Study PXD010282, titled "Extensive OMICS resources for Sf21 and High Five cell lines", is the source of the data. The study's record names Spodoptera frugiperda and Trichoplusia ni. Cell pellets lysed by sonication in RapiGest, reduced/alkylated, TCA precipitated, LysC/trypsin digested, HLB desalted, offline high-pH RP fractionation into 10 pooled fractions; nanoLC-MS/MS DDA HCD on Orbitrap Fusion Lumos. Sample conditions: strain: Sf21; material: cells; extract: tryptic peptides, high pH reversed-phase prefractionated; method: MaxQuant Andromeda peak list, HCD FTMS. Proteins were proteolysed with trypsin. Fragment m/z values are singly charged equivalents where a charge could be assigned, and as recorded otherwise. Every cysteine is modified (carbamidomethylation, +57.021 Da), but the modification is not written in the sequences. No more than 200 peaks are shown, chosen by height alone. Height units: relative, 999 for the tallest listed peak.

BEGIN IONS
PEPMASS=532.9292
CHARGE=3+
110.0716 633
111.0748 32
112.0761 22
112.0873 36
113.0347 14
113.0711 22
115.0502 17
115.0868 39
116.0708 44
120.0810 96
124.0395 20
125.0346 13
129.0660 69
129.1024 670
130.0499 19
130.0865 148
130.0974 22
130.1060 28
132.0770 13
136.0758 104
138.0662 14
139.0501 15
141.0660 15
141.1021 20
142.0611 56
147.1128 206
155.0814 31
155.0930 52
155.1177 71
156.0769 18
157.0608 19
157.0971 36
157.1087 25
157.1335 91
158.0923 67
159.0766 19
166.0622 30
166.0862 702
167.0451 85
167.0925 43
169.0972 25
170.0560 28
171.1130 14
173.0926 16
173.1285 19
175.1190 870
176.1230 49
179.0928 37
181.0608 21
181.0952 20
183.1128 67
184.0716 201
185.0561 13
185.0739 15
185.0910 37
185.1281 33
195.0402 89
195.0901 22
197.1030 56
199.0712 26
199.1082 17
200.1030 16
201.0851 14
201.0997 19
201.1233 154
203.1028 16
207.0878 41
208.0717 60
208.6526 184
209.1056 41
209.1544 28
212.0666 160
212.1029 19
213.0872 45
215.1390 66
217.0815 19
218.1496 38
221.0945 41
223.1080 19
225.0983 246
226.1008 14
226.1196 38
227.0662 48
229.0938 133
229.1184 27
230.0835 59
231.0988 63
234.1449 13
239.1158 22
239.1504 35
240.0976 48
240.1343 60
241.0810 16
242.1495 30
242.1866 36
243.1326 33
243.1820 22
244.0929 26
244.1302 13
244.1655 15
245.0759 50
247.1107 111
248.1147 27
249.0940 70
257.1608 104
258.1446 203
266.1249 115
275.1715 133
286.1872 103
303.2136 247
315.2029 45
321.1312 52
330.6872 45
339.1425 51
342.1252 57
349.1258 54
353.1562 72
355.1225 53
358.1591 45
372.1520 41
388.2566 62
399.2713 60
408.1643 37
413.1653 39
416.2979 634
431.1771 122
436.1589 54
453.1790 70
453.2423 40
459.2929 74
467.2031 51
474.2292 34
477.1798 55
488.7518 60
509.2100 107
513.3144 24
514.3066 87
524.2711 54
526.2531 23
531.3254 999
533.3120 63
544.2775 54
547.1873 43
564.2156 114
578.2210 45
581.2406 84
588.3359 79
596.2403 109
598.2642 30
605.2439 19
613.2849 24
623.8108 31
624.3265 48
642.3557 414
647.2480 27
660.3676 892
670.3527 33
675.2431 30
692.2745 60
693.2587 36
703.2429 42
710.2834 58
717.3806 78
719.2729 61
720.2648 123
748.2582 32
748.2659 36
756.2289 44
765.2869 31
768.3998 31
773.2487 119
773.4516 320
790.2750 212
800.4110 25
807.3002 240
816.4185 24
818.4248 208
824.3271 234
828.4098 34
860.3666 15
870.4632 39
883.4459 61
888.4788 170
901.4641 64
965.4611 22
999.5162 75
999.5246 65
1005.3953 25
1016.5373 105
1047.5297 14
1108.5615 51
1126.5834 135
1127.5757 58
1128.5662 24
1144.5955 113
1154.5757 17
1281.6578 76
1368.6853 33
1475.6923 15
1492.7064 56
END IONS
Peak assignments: y1 +R = 175.1190, y2 +K = 303.2136, y3 +L = 416.2979, y3^2 = 208.6526, y4 +D = 531.3254, y5 +E = 660.3676, y5^2 = 330.6872, y6 +I = 773.4516, y7 +D = 888.4788, y8 +Q = 1016.5373, y9 +Q = 1144.5955, y10 +H = 1281.6578, y11 +S = 1368.6853, b2 +NN = 229.0938, b4 +SH = 453.1790, b5 +Q = 581.2406, b7 +QD = 824.3271, y1-H2O = 157.1087, y1-NH3 = 158.0923, y2-NH3 = 286.1872, y3-NH3 = 399.2713, y4-H2O = 513.3144, y4-H2O^2 = 257.1608, y5-H2O = 642.3557, y7-H2O = 870.4632, y8-NH3 = 999.5162, y9-H2O = 1126.5834, b2-NH3 = 212.0666, b4-NH3 = 436.1589, b5-NH3 = 564.2156, b6-NH3 = 692.2745, b7-NH3 = 807.3002, a2 = 201.0997, internal-SH-CO = 197.1030, internal-DI-CO = 201.1233, internal-SH-H2O = 207.0878, internal-IE-CO = 215.1390, internal-ED-CO = 217.0815, internal-SH = 225.0983, internal-ED-H2O = 227.0662, internal-DI = 229.1184, internal-LK = 242.1866, internal-IE = 243.1326, internal-QD = 244.0929, internal-ED = 245.0759, internal-HQ = 266.1249, internal-NSH-H2O = 321.1312, internal-NSH = 339.1425, internal-SHQ = 353.1562, internal-DIE = 358.1591, internal-QQD = 372.1520, internal-NSHQ = 467.2031, internal-HQQD = 509.2100, imm. H = 110.0716, imm. R-NH3 = 112.0873, imm. H iso1 = 111.0748, y1 iso1 = 176.1230, y3^2 iso1 = 209.1544, internal-SH iso1 = 226.1008
Peptide call: NNSHQQDIEDLKR, probability 99%
Modifications: none
Calculated monoisotopic mass: 1595.7652 Da
Mass error: +0.4 ppm
Explained intensity: 53%
Cleavages seen: 11 of 12
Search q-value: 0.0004
Protein match: Protein max (LOC118275464, A0A9R0EPV5)
Taxon: Spodoptera frugiperda
Precursor neutral mass: 1595.766 Da